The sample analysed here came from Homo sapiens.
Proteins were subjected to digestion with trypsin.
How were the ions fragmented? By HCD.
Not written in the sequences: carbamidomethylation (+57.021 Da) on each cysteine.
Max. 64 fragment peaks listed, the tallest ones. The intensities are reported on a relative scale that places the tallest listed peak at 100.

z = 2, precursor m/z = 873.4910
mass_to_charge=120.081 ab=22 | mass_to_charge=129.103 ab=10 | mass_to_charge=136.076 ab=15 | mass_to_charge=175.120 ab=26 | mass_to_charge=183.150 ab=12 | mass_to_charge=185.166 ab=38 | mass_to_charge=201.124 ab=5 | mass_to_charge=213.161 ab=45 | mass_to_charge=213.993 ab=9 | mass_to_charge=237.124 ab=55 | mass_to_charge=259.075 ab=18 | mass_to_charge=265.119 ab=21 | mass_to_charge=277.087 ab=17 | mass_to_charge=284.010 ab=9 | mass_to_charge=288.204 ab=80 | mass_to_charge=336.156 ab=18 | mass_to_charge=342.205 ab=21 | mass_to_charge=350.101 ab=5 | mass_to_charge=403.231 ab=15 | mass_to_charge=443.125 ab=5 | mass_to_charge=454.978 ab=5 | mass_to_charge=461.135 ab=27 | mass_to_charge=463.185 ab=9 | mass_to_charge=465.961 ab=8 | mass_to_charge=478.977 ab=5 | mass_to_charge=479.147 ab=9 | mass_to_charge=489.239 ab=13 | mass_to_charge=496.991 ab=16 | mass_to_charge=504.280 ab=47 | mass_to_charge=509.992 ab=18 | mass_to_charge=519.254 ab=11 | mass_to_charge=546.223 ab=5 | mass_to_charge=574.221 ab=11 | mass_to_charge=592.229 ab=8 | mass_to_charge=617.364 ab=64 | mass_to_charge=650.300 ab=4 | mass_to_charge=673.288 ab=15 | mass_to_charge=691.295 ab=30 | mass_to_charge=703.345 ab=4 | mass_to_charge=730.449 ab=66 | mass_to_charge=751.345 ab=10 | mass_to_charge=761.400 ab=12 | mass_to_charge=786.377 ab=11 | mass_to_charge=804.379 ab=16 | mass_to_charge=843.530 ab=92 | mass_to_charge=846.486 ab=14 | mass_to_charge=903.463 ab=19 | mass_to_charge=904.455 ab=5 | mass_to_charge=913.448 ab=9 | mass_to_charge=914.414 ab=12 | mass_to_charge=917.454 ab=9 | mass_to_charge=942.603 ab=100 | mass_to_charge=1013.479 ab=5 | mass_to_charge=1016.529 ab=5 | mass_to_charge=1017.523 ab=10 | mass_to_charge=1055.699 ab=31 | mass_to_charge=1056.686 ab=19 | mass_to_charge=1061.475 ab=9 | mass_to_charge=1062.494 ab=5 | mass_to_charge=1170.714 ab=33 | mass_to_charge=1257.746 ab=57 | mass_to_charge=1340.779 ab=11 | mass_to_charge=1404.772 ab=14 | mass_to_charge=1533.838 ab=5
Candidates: {"VLEM(ox)SDIVLLITDIR": "very high, 99%"}
PTMs: oxidation on M4 | Calculated mass: 1744.9645 Da | Mass error: +1.7 ppm | Intensity explained: 68% | Bond coverage: 13 of 14 | Species: Homo sapiens | Measured neutral mass: 1744.967 Da | Order taken from the database: V1-L2
Labelled peaks: 175.120 -> y1 | 185.166 -> a2 | 213.161 -> b2 | 259.075 -> internal EM(ox)-18 | 277.087 -> internal EM(ox) | 288.204 -> y2 | 342.205 -> b3 | 350.101 -> internal M(ox)SD | 403.231 -> y3 | 463.185 -> internal M(ox)SDI | 479.147 -> internal EM(ox)SD | 489.239 -> b4 | 504.280 -> y4 | 617.364 -> y5 | 673.288 -> b6-18 | 691.295 -> b6 | 730.449 -> y6 | 786.377 -> b7-18 | 804.379 -> b7 | 843.530 -> y7 | 903.463 -> b8 | 942.603 -> y8 | 1016.529 -> b9 | 1055.699 -> y9 | 1170.714 -> y10 | 1257.746 -> y11 | 1340.779 -> y12-64 | 1404.772 -> y12 | 1533.838 -> y13